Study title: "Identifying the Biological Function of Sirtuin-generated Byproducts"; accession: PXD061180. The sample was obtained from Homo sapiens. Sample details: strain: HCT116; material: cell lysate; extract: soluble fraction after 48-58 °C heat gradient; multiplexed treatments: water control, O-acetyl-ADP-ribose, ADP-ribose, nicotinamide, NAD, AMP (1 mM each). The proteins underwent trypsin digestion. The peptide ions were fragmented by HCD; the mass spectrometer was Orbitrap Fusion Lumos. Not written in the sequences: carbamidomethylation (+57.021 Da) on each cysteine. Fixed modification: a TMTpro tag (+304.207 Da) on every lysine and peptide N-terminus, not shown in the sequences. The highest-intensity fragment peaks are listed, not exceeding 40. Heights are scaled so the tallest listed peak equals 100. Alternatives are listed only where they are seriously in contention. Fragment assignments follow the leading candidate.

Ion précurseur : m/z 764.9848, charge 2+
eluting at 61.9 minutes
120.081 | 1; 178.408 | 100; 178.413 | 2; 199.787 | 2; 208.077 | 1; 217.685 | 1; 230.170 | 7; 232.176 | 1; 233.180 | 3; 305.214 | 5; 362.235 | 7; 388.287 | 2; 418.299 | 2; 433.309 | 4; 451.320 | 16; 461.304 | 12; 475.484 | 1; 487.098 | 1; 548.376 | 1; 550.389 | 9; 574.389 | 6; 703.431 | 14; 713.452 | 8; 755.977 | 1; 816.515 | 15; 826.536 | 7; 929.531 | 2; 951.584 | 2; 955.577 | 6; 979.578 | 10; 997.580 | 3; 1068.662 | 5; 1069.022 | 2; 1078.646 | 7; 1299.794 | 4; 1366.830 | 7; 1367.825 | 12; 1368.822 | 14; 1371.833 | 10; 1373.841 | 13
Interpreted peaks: 451.320: y1; 550.389: y2; 713.452: y3; 826.536: y4; 955.577: y5; 1068.662: y6; 362.235: b1; 461.304: b2; 574.389: b3; 703.431: b4; 816.515: b5; 979.578: b6; 1078.646: b7; 433.309: a2; 951.584: a6; 755.977: precursor-H2O^2; 305.214: intact tag
Assignment: GVIELYVK
How sure: 99%
Could also be: none found
PTMs: only the fixed ones
Formula: C60[13C]14H123N11[15N]4O18
Calculated monoisotopic mass: 1527.9522 Da
Precursor error: +1.9 ppm
Share of listed intensity explained: 41%
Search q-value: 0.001
Organism: Homo sapiens
Measured neutral mass: 1527.955 Da
Specificity: one end was not made by the enzyme
Order taken from the database: none